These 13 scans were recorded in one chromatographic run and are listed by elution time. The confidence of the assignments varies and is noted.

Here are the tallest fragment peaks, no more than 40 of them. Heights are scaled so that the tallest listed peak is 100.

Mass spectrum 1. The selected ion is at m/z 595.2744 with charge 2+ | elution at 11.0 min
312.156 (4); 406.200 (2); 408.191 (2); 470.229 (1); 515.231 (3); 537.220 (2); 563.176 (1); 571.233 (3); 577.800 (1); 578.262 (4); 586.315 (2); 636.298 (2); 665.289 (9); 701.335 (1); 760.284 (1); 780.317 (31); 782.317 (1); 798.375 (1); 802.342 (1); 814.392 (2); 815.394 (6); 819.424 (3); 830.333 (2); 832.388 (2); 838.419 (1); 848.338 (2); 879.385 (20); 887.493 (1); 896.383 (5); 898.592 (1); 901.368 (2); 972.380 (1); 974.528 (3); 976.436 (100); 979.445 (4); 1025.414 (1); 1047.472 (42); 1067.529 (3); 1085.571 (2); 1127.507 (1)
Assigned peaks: 578.262 [y6], 665.289 [y7 +S], 780.317 [y8 +D], 879.385 [y9 +V], 976.436 [y10 +P], 1047.472 [y11 +A], 515.231 [y11-H2O^2+], 312.156 [int PVD], 571.233 [int PVDSGD]
Likeliest peptide: AAAPVDSGDGMAK
Certainty: very strong
PTMs: none; Theoretical neutral mass: 1188.5445 Da; Bonds covered: 6 of 12; Source protein: Phosphatidylinositol transfer protein SFH5 (PDIGIT_LOCUS13756, A0A9W4UQR0); Species: Periconia digitata; Order taken from the database: G8-K13

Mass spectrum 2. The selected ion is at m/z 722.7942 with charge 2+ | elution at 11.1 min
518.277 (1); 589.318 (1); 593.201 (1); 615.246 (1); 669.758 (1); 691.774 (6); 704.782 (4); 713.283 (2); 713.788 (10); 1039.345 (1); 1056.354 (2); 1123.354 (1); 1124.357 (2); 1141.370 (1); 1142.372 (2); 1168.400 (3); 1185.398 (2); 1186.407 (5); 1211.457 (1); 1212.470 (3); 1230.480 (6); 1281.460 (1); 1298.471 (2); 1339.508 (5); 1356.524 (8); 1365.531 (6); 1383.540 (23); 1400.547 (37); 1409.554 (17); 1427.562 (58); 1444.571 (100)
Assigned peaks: 518.277 [y4], 589.318 [y5 +A], 615.246 [y12^2+], 1056.354 [b11], 1185.398 [b12 +E], 1298.471 [b13 +I], 1211.457 [y12-H2O], 1212.470 [y12-NH3], 1339.508 [y13-H2O], 1281.460 [b13-NH3], 713.788 [p-H2O^2+], 1444.571 [p]
Likeliest peptide: SQAGEGTATAEEIK with an iron(III) ion in place of three protons (+52.911 Da) (unlocalised)
Certainty: weak

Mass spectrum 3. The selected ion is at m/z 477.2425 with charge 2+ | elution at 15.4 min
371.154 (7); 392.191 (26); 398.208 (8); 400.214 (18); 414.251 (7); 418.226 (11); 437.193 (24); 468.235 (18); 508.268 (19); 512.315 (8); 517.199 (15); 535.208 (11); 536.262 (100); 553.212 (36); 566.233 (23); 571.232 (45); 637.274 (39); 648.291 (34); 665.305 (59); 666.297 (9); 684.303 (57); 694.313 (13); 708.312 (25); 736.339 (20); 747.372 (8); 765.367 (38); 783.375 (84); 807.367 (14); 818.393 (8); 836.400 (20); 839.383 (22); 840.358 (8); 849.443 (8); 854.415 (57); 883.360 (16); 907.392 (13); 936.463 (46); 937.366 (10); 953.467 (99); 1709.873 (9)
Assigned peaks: 418.226 [y4], 571.232 [y5 +E(al)], 684.303 [y6 +L], 783.375 [y7 +V], 392.191 [y7^2+], 854.415 [y8 +A], 536.262 [b5], 665.305 [b6 +E], 736.339 [b7 +A], 807.367 [b8 +A], 400.214 [y4-H2O], 553.212 [y5-H2O], 666.297 [y6-H2O], 765.367 [y7-H2O], 836.400 [y8-H2O], 508.268 [a5], 468.235 [p-H2O^2+], 437.193 [int AVLE(al)]
Likeliest peptide: VAVLEEAAK with an aluminium ion in place of three protons (+23.958 Da); the site is not settled
Certainty: strong
Source protein: NAD(P)-binding protein (PDIGIT_LOCUS2719, A0A9W4XR56); Species: Periconia digitata

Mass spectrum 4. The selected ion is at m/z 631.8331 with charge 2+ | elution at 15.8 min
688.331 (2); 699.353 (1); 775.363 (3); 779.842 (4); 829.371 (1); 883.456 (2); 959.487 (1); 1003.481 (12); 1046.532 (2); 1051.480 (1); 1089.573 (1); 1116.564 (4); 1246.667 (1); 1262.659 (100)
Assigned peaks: 959.487 [y9], 688.331 [b6], 775.363 [b7 +S], 1003.481 [b9 +VE], 1116.564 [b10 +I], 1262.659 [p]
Likeliest peptide: RFPASESVEIK
Certainty: very strong
PTMs: none; Theoretical neutral mass: 1261.6667 Da; Bonds covered: 5 of 10; Source protein: DUF427 domain-containing protein (PDIGIT_LOCUS5285, A0A9W4UBE0); Species: Periconia digitata; Order taken from the database: R1-F2, P3-E6, V8-E9

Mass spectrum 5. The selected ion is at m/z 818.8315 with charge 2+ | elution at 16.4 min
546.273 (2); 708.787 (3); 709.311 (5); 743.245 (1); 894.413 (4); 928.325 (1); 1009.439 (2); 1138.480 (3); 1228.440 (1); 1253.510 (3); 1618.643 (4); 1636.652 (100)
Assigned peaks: 546.273 [y4], 894.413 [y7 +GQY], 1009.439 [y8 +D], 1138.480 [y9 +E], 1253.510 [y10 +D], 708.787 [y11^2+ +Y], 743.245 [b6], 928.325 [b8 +GQ], 1228.440 [b10 +YH], 1636.652 [p]
Likeliest peptide: GYYDEDGQYHSFR
Certainty: very strong
PTMs: none; Theoretical neutral mass: 1635.6590 Da; Bonds covered: 8 of 12; Source protein: Translation initiation factor 5A-like N-terminal domain-containing protein (PDIGIT_LOCUS13997, A0A9W4UTE0); Species: Periconia digitata; Order taken from the database: G1-Y2, G7-Q8, S11-R13

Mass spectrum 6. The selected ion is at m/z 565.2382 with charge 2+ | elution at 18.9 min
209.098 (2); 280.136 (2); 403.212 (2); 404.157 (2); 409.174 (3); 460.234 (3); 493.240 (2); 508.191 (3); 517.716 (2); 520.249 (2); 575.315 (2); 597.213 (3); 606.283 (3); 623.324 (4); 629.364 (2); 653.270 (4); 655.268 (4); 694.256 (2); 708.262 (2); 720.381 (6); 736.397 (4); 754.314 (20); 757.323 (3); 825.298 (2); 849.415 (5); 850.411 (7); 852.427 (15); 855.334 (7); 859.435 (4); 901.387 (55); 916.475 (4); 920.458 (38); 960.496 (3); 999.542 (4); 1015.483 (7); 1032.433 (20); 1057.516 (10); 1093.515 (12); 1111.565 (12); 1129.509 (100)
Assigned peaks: 493.240 [y5], 653.270 [y6 +C(cam)], 754.314 [y7 +T], 901.387 [y8 +F], 1032.433 [y9 +M], 694.256 [b6], 825.298 [b7 +M]
Likeliest peptide: PMFTC(cam)GMTGK
Certainty: very strong
PTMs: carbamidomethylation on C5; Theoretical neutral mass: 1128.4766 Da; Bonds covered: 7 of 9; Source protein: Phenylacetyl-CoA ligase-like protein (PDIGIT_LOCUS2906, A0A9W4U7L1); Species: Periconia digitata; Order taken from the database: T8-K10

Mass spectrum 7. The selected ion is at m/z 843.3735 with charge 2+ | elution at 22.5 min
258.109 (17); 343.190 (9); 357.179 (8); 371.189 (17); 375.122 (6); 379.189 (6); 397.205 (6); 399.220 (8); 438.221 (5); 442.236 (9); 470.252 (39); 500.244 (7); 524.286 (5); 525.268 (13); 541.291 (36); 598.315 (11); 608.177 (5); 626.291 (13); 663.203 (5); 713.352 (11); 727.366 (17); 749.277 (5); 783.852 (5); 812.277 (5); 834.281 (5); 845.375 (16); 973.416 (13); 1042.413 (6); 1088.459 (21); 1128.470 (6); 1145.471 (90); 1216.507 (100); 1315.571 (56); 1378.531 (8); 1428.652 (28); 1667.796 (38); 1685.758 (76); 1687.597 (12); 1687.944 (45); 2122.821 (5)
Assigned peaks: 525.268 [y4], 727.366 [y6 +TT], 973.416 [y8 +MD], 1088.459 [y9 +D], 1145.471 [y10 +G], 1216.507 [y11 +A], 1315.571 [y12 +V], 1428.652 [y13 +I], 258.109 [b3 +ADA], 371.189 [b4 +I], 470.252 [b5 +V], 541.291 [b6 +A], 598.315 [b7 +G], 713.352 [b8 +D], 1128.470 [y10-NH3], 1685.758 [p], 399.220 [int DAIV]
Likeliest peptide: ADAIVAGDMDTTSYQK
Certainty: very strong
PTMs: none; Theoretical neutral mass: 1684.7614 Da; Bonds covered: 8 of 15; Source protein: Oxysterol-binding protein (PDIGIT_LOCUS13591, A0A9W4XTT7); Species: Periconia digitata; Order taken from the database: A1-A3, M9-D10, S13-K16

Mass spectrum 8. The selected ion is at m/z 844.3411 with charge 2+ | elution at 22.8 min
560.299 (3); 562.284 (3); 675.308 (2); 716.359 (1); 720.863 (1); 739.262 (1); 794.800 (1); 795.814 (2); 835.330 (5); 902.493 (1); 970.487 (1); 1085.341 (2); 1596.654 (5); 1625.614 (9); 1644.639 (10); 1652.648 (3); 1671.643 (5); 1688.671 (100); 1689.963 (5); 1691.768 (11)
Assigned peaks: 560.299 [y5], 794.800 [y13^2+], 835.330 [p-H2O^2+]
Likeliest peptide: VIEEC(cam)DTIDGIQDK plus an iron(III) ion in place of three protons (+52.911 Da), site not determined
Certainty: weak

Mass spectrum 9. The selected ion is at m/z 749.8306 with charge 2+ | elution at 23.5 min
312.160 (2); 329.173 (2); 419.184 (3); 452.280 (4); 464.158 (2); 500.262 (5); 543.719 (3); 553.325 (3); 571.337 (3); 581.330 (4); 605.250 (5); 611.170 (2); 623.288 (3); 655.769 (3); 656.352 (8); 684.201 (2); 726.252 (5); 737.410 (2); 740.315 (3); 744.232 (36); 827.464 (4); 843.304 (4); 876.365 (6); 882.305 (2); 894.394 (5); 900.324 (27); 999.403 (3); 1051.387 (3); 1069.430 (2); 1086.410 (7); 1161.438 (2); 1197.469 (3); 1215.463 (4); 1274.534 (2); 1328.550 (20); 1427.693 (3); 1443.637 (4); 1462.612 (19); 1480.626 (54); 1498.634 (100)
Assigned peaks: 419.184 [y3 +DER], 605.250 [y5 +AD], 744.232 [y6 +D(al)], 843.304 [y7 +V], 900.324 [y8 +G], 999.403 [y9 +V], 1086.410 [y10 +S], 543.719 [y10^2+], 1215.463 [y11 +E], 1328.550 [y12 +L], 500.262 [b5], 656.352 [b7 +VG], 894.394 [b9 +VD(al)], 882.305 [y8-H2O], 1197.469 [y11-H2O], 655.769 [y12-H2O^2+], 581.330 [b6-H2O], 737.410 [b8-H2O]
Likeliest peptide: AVLESVGVDADDER plus an aluminium ion in place of three protons (+23.958 Da), site not determined
Certainty: strong
Source protein: 60S acidic ribosomal protein P2 (PDIGIT_LOCUS2329, A0A9W4U5P8); Species: Periconia digitata

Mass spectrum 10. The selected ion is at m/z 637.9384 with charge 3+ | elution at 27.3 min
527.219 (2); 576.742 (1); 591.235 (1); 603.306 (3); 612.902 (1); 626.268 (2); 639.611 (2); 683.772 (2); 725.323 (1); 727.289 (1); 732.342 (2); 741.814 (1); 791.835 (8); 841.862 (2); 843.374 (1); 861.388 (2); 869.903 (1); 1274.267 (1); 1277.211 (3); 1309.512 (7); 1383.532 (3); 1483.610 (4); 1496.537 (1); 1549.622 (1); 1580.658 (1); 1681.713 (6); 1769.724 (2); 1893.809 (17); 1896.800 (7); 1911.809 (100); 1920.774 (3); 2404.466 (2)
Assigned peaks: 603.306 [y5], 732.342 [y6 +E], 861.388 [y7 +E], 1383.532 [y12], 741.814 [y13^2+ +V], 1309.512 [b13], 843.374 [y7-H2O], 1911.809 [p]
Likeliest peptide: SGSVVVSPGLDEEGEIER plus an iron(III) ion in place of three protons (+52.911 Da), site not determined
Certainty: weak

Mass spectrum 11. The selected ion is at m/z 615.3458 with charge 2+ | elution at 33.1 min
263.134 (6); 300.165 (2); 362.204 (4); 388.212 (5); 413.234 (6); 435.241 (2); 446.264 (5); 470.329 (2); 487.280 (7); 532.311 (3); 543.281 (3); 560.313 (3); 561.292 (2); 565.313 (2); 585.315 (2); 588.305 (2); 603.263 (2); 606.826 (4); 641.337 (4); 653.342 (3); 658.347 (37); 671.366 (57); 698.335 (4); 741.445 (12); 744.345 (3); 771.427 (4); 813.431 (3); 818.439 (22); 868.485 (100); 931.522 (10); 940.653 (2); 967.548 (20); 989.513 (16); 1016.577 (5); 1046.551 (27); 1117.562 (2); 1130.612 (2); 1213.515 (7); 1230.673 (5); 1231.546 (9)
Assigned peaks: 446.264 [y4], 561.292 [y5 +D], 658.347 [y6 +P], 771.427 [y7 +L], 868.485 [y8 +P], 967.548 [y9 +V], 1130.612 [y10 +Y], 263.134 [b2 +VY], 362.204 [b3 +V], 543.281 [y5-H2O], 606.826 [p-NH3^2+]
Likeliest peptide: VYVPLPDLASR
Certainty: very strong
PTMs: none; Theoretical neutral mass: 1228.6816 Da; Bonds covered: 7 of 10; Source protein: Cell division control protein 48 (PDIGIT_LOCUS14113, A0A9W4XYZ5); Species: Periconia digitata; Order taken from the database: L8-R11

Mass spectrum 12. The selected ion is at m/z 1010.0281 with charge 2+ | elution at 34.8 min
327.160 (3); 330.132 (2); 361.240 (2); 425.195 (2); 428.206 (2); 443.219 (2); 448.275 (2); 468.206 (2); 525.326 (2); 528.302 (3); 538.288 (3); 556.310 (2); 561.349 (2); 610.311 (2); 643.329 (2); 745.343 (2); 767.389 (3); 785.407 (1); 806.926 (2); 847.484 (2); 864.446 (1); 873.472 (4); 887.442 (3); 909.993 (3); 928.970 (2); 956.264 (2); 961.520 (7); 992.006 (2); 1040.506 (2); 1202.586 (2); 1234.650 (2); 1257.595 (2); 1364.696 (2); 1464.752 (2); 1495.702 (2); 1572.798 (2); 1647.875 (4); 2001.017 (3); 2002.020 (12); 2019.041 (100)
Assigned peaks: 448.275 [y4], 847.484 [y8], 961.520 [y9 +N], 1234.650 [y11 +SW], 1647.875 [y15], 443.219 [b5], 556.310 [b6 +I], 785.407 [b8 +TQ], 538.288 [b6-H2O], 1040.506 [b10-H2O], 2019.041 [p]
Likeliest peptide: SNGIAITQSWNTANLLSTK
Certainty: strong
PTMs: none; Theoretical neutral mass: 2018.0433 Da; Bonds covered: 7 of 18; Source protein: Mitochondrial outer membrane protein porin (PDIGIT_LOCUS11759, A0A9W4XNQ1); Species: Periconia digitata; Order taken from the database: S1-I4, T7-Q8, S9-W10, T12-L15, L16-K19

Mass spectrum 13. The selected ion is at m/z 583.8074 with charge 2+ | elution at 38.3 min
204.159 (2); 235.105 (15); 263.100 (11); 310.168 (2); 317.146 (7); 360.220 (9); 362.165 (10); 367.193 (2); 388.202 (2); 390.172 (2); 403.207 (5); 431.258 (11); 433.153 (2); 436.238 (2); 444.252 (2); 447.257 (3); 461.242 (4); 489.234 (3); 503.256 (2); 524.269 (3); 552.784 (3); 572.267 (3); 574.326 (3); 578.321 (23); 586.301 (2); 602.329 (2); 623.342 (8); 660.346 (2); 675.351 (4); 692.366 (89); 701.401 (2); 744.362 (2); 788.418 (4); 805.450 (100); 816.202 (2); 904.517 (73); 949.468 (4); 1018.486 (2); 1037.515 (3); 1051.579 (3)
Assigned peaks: 360.220 [y4], 431.258 [y5 +A], 578.321 [y6 +F], 692.366 [y7 +N], 805.450 [y8 +L], 904.517 [y9 +V], 1051.579 [y10 +F], 263.100 [b2 +N(deam)F], 362.165 [b3 +V], 788.418 [y8-NH3], 444.252 [y9-NH3^2+], 572.267 [b5-NH3], 235.105 [a2], 390.172 [int NFAG]
Likeliest peptide: N(deam)FVLNFAGVGK
Certainty: very strong
PTMs: deamidation on N1; Theoretical neutral mass: 1165.6132 Da; Bonds covered: 7 of 10; Source protein: ATP synthase subunit gamma (PDIGIT_LOCUS2127, A0A9W4U644); Species: Periconia digitata; Order taken from the database: G8-K11

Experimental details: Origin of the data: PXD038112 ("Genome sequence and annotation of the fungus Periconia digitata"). The sample was sourced from Periconia digitata. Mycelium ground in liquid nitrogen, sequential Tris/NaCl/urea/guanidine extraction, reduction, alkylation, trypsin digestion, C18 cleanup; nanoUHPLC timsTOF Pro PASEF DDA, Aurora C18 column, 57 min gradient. The sample: strain: Y3 (CNCM I-4278); material: mycelium. Proteins were digested with trypsin. For these measurements the instrument was timsTOF Pro.